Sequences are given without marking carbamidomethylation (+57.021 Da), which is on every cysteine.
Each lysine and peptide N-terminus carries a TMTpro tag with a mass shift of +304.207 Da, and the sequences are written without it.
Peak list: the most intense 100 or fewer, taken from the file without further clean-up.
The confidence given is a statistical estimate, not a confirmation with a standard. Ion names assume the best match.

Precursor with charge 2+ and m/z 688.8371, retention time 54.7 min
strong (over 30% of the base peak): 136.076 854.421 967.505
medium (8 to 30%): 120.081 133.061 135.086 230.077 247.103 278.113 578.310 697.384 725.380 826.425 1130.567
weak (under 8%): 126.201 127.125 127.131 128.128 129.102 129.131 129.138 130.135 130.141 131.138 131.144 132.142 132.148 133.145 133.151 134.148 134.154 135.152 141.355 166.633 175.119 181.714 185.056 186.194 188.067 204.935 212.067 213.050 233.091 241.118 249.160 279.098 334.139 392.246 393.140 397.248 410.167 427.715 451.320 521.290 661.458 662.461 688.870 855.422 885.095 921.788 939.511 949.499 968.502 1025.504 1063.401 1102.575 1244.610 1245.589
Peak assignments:
| m/z | ion |
|---|---|
| 854.421 | b5 |
| 967.505 | b6 |
| 136.076 | immonium Y |
| 725.380 | b4 |
| 247.103 | y2 |
| 578.310 | b3 |
| 230.077 | y2-NH3 |
| 1130.567 | b7 |
| 278.113 | YN internal |
| 120.081 | immonium F |
| 826.425 | a5 |
| 697.384 | a4 |
| 521.290 | b2 |
| 135.152 | tag reporter |
| 1102.575 | a7 |
| 133.145 | tag reporter |
| 939.511 | a6 |
| 134.148 | tag reporter |
| 132.142 | tag reporter |
| 132.148 | tag reporter |
| 410.167 | y3 |
| 134.154 | tag reporter |
| 130.135 | tag reporter |
| 968.502 | b6+i |
| 393.140 | y3-NH3 |
| 949.499 | b6-H2O |
| 127.125 | tag reporter |
| 131.138 | tag reporter |
| 392.246 | b1 |
| 128.128 | tag reporter |
| 129.131 | tag reporter |
| 127.131 | tag reporter |
| 131.144 | tag reporter |
| 130.141 | tag reporter |
| 129.138 | tag reporter |
| 334.139 | EGF internal |
| 1244.610 | b8 |
| 855.422 | b5+i |
| 133.151 | tag reporter |
Best hit: SEGFELYNN
Probability: 99%
Mods: only the fixed ones
Calculated mass: 1375.6581 Da
Precursor mass error: +1.2 ppm
Explained intensity: 82%
Bond coverage: 8 of 8
From protein: Afadin (Afdn, Q9QZQ1)

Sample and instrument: The specimen is from Mus musculus. Protease: trypsin. Fragmentation mode: HCD.